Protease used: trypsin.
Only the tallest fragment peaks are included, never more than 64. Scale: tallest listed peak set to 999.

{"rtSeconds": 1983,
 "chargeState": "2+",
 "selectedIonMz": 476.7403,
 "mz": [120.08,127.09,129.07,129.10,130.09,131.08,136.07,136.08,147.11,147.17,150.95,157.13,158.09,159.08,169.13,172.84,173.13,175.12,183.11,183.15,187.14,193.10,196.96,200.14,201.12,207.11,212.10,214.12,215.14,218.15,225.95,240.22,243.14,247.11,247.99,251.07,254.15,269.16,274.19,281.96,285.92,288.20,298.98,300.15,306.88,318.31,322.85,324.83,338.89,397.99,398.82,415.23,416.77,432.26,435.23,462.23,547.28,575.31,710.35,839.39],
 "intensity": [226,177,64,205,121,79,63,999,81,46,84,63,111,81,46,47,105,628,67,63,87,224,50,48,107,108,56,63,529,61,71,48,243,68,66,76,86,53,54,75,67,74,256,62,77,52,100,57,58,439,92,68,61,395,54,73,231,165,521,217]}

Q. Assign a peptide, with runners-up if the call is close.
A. LEYDGTVR
ID confidence: near certain, 99%

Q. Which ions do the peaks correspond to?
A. int. GT-CO (131.08), imm. Y (136.08), y1-NH3 (158.09), int. GT (159.08), int. TV-CO (173.13), y1 (175.12), int. TV-H2O (183.11), int. TV (201.12), a2 (215.14), b2 (243.14), y2 (274.19), y4-NH3 (415.23), y4 (432.26), y5 (547.28), y6 (710.35), y7 (839.39)

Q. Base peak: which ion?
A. At m/z 136.08 the ion is imm. Y, which denotes the immonium ion of tyrosine.

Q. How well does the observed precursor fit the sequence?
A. Theoretical m/z 476.7404; mass error -0.1 ppm.

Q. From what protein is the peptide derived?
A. DNA-directed RNA polymerase subunit (PTSG_07432, F2UIP5, Salpingoeca rosetta), residues 884 to 891.